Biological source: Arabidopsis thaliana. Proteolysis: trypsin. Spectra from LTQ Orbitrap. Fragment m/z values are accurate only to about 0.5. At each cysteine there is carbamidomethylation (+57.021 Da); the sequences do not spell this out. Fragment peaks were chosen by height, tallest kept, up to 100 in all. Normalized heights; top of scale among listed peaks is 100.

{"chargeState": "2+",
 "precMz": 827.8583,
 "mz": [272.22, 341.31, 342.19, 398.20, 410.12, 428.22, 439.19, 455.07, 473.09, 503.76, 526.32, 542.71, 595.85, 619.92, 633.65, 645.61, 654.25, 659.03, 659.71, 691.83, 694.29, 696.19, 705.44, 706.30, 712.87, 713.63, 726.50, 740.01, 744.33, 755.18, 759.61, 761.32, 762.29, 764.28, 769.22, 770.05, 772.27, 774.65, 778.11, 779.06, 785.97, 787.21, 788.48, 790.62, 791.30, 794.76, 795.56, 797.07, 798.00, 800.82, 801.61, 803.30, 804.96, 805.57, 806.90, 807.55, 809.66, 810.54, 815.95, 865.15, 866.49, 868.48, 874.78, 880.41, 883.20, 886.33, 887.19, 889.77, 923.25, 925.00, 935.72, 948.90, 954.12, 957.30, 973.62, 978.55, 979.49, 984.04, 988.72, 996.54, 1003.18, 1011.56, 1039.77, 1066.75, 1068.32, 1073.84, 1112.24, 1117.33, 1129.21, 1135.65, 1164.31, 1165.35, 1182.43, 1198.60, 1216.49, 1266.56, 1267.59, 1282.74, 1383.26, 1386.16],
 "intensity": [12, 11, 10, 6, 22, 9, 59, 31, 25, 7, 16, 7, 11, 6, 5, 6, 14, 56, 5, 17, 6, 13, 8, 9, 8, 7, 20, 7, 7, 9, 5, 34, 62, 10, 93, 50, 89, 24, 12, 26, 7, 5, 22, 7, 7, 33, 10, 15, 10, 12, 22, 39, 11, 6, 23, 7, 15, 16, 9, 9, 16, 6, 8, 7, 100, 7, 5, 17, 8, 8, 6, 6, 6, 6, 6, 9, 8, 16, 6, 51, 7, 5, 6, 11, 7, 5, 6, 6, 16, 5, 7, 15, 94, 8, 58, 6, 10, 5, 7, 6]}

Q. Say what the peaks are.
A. y2 +PR 272.22 | y3 +S[Phospho] 439.19 | y4 +S 526.32 | y5 +Q 654.25 | y6 +D 769.22 | y7 +N 883.20 | y8 +L 996.54 | y9 +W 1182.43 | y11++ +SI 691.83 | b4 473.09 | b5 +W 659.03 | b6 +L 772.27 | b7 +N 886.33 | b10 +DQS 1216.49 | y3-H3PO4 341.31 | y4-H3PO4 428.22 | y9-NH3 1165.35 | y9-H3PO4++ 542.71 | b4-H2O 455.07 | b7-H2O 868.48 | b10-H2O 1198.60 | a6 744.33 | precursor-H3PO4++ 779.06 | y6 isotope 770.05 | b7 isotope 887.19

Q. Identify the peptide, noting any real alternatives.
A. [Acetyl]-TESIWLNDQSS[Phospho]PR (98%)

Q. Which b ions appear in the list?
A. b4, b5, b6, b7 and b10.

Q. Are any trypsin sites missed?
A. No missed sites.